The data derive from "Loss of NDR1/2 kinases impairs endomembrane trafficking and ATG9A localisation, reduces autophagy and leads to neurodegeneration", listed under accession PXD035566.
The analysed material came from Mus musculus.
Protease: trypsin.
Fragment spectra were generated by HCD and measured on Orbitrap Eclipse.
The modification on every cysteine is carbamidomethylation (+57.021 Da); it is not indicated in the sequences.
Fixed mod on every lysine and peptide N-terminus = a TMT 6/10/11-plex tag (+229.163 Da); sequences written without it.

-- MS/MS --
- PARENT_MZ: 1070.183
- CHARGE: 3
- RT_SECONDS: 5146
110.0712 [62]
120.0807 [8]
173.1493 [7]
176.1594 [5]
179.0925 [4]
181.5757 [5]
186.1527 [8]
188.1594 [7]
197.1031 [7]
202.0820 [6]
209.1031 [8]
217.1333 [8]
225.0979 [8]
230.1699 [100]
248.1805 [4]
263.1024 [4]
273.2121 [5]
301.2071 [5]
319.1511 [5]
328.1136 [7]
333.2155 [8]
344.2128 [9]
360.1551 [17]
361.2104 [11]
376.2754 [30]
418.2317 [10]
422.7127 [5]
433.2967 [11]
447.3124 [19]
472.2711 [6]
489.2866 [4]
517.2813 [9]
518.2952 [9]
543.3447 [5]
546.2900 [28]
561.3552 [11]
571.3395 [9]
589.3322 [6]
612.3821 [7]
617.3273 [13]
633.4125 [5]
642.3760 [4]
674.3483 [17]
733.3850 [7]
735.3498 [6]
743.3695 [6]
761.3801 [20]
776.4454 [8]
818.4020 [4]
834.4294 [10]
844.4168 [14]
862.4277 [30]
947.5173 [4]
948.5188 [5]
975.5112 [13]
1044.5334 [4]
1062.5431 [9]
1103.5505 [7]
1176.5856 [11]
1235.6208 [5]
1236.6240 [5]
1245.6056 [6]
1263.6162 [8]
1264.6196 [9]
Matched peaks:
376.2754 → y1
447.3124 → y2
561.3552 → y3
776.4454 → y5
1103.5505 → y8
361.2104 → b1
418.2317 → b2
546.2900 → b3
617.3273 → b4
674.3483 → b5
761.3801 → b6
862.4277 → b7
975.5112 → b8
1062.5431 → b9
1176.5856 → b10
1263.6162 → b11
543.3447 → y3-H2O
743.3695 → b6-H2O
844.4168 → b7-H2O
1044.5334 → b9-H2O
1245.6056 → b11-H2O
333.2155 → a1
518.2952 → a3
589.3322 → a4
733.3850 → a6
834.4294 → a7
947.5173 → a8
1235.6208 → a11
197.1031 → internal-SH-CO
202.0820 → internal-SN
209.1031 → internal-HA
225.0979 → internal-SH
263.1024 → internal-FD
328.1136 → internal-PDD
360.1551 → internal-PFD
110.0712 → immonium H
120.0807 → immonium F
230.1699 → tag ion
948.5188 → a8 M+1
1236.6240 → a11 M+1
1264.6196 → b11 M+1
Candidate sequences:
1. MGQAGSTISNSHAQPFDFPDDSQNAK [99%]
Cleavages seen: 16 of 25
From protein: Gap junction alpha-1 protein (Gja1, P23242)
Location: 320-345